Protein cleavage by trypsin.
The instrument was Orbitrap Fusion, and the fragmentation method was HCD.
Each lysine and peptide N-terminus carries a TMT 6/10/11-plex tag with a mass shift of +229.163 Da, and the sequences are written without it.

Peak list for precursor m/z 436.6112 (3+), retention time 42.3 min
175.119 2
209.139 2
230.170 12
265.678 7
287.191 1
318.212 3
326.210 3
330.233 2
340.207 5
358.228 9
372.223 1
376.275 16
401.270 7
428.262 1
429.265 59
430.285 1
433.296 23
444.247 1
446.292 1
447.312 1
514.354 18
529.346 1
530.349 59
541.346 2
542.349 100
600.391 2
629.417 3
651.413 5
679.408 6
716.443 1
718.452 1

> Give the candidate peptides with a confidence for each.
GAALHVPGK (prob. 0.99)

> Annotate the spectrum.
| m/z | ion |
|---|---|
| 230.170 | whole tag |
| 265.678 | y3++ |
| 287.191 | b1 |
| 330.233 | a2 |
| 340.207 | b5++ |
| 358.228 | b2 |
| 376.275 | y1 |
| 401.270 | a3 |
| 429.265 | b3 |
| 433.296 | y2 |
| 514.354 | a4 |
| 530.349 | y3 |
| 542.349 | b4 |
| 629.417 | y4 |
| 651.413 | a5 |
| 679.408 | b5 |

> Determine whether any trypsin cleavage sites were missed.
No missed cleavages.

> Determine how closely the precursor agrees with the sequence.
m/z calculated: 436.6115. Resulting error: -0.7 ppm.

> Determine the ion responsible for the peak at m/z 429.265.
m/z 429.265 is identified as b3, representing the first 3 residues (GAA), charge 1+.

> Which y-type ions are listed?
y1, y2, y3 and y4.